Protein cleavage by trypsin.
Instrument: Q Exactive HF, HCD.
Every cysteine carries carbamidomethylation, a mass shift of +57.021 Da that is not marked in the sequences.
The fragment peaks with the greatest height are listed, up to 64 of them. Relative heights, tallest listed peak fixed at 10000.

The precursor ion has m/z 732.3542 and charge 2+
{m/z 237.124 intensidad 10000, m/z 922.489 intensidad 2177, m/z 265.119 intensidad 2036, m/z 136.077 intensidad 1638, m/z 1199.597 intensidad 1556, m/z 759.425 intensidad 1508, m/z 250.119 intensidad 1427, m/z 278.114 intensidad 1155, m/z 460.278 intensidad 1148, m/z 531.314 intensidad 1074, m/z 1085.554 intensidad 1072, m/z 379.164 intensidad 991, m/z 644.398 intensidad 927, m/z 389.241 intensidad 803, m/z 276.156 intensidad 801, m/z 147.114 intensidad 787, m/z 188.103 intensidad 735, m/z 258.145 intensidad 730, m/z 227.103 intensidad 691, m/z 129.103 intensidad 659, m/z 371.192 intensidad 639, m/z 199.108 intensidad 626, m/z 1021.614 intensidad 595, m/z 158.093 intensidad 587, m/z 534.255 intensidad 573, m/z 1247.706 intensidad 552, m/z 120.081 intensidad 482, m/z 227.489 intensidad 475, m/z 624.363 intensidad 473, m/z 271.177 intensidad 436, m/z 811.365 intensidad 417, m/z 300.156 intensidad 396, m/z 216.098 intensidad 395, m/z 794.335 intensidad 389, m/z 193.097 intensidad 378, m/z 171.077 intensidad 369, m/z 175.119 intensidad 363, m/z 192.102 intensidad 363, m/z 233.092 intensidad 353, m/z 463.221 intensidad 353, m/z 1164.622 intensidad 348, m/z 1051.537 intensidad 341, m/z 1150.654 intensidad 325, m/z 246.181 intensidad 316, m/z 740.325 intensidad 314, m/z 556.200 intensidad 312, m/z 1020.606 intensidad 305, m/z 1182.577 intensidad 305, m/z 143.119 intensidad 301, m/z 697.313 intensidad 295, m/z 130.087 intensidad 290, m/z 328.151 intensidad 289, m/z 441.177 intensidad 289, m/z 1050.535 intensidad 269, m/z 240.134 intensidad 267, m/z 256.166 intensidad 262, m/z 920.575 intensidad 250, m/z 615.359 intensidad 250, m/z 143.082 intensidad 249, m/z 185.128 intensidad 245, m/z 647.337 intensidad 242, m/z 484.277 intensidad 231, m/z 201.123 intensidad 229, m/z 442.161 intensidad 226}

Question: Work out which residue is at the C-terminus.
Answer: That is lysine (K).

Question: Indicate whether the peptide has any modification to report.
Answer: No, there is none to report.

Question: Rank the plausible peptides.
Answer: TYNYYDLAAIEK, 0.99

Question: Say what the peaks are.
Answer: y1+ 147.11, y2+ 276.16, y3+ 389.24, y4+ 460.28, y5+ 531.31, y6+ 644.40, y7+ 759.43, y8+ 922.49, y9+ 1085.55, y10+ 1199.60, b2+ 265.12, b3+ 379.16, y1-H2O+ 129.10, y1-NH3+ 130.09, y2-H2O+ 258.15, y10-NH3+ 1182.58, a2+ 237.12, AA internal 143.08, LA internal 185.13, YN-CO internal 250.12, LAA internal 256.17, YN internal 278.11, DLA internal 300.16, DLAA internal 371.19, YNY internal 441.18, YYD internal 442.16, YDLA internal 463.22, immonium Y 136.08

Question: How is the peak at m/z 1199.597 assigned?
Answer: m/z 1199.597 is due to y10+, that is, the last 10 residues (NYYDLAAIEK), charge 1+.

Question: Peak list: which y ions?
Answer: y1, y2, y3, y4, y5, y6, y7, y8, y9 and y10.

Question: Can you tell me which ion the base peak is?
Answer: That peak, m/z 237.124, is a2+: the first 2 residues (TY), charge 1+, minus CO.

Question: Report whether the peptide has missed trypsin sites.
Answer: Zero missed sites.